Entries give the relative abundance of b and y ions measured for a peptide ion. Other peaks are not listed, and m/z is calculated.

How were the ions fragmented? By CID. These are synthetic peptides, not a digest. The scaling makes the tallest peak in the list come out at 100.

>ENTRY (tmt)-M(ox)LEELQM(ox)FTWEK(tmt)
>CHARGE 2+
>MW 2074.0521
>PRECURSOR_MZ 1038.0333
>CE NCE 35
# mass;Relative;assignment
376.276;90;y1
377.206;38;b1
490.290;17;b2
505.318;73;y2
543.778;4;y6^2
619.332;33;b3
691.398;83;y3
728.871;38;y9^2
748.375;63;b4
792.445;90;y4
793.392;42;y10^2
849.934;13;y11^2
861.459;73;b5
939.514;100;y5
989.518;83;b6
1086.549;50;y6
1136.553;23;b7
1214.608;56;y7
1283.621;23;b8
1327.692;56;y8
1384.669;27;b9
1456.734;56;y9
1570.748;8;b10
1585.777;15;y10
1698.861;29;y11
1699.791;37;b11
//

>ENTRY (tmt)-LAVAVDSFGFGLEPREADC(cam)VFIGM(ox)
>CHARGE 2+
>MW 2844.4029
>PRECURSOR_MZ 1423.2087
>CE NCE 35
# mass;Relative;assignment
414.291;8;b2
483.227;1;y4
513.360;25;b3
582.296;3;y5
584.397;25;b4
683.465;28;b5
742.326;3;y6
776.860;4;y13^2
798.492;76;b6
805.371;1;y14^2
857.353;3;y7
878.905;3;y15^2
885.524;17;b7
907.416;3;y16^2
928.390;6;y8
959.517;8;b16^2
980.950;7;y17^2
995.036;11;b17^2
1024.466;10;y18^2
1032.593;10;b8
1052.549;87;b18^2
1057.433;6;y9
1081.980;7;y19^2
1089.614;25;b9
1131.514;8;y20^2
1132.565;18;b19^2
1182.099;54;b20^2
1213.534;7;y10
1216.567;7;y22^2
1236.683;42;b10
1252.085;13;y23^2
1255.633;100;b21^2
1293.704;28;b11
1310.587;48;y11
1312.175;79;b22^2
1340.686;49;b23^2
1406.788;20;b12
1439.629;6;y12
1535.831;52;b13
1552.713;6;y13
1609.735;13;y14
1756.803;3;y15
1788.985;3;b15
1813.825;8;y16
1918.027;1;b16
1960.893;6;y17
1989.064;4;b17
//

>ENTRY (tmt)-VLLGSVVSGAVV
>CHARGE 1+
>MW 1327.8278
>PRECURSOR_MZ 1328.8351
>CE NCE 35
# mass;Relative;assignment
442.323;8;b2
555.407;13;b3
612.428;11;b4
699.460;21;b5
798.529;34;b6
897.597;61;b7
984.629;31;b8
1041.651;19;b9
1112.688;94;b10
1211.756;100;b11
//

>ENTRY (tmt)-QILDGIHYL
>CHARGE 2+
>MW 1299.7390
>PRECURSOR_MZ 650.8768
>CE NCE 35
# mass;Relative;assignment
273.158;2;y4^2
295.165;3;y2
358.229;1;b1
432.224;11;y3
471.313;4;b2
503.798;100;b7^2
584.397;6;b3
585.329;55;b8^2
602.330;14;y5
699.424;25;b4
717.357;1;y6
756.445;6;b5
869.529;43;b6
943.525;1;y8
1006.588;5;b7
//

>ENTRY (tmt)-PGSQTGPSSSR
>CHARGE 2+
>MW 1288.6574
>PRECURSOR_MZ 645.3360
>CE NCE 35
# mass;Relative;assignment
262.151;11;y2
295.648;4;y6^2
327.223;4;b1
346.172;4;y7^2
349.183;11;y3
384.244;18;b2
410.201;4;y8^2
436.215;11;y4
453.717;15;y9^2
471.276;35;b3
482.228;5;y10^2
533.268;29;y5
590.289;67;y6
599.335;71;b4
691.337;47;y7
700.383;76;b5
757.404;100;b6
819.396;29;y8
854.457;5;b7
906.428;20;y9
941.489;40;b8
963.449;33;y10
1028.521;29;b9
1115.553;71;b10
//